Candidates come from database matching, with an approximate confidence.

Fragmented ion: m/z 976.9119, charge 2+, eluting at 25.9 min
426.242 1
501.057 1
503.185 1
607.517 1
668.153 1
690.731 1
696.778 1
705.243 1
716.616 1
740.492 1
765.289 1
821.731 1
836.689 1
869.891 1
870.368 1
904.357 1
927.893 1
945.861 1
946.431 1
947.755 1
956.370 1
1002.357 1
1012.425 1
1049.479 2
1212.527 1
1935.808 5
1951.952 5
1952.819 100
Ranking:
- VDC[Carbamidomethyl]TQHYDVC[Carbamidomethyl]SENAVR [about even]
Precursor neutral mass: 1951.809 Da
Marked peaks: b7 (904.357); b8-NH3 (1002.357); y9 (1049.479); y10 (1212.527); parent (1952.819)

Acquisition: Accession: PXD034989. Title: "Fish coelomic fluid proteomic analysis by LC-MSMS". The digest was prepared with trypsin. Spectra from timsTOF Pro.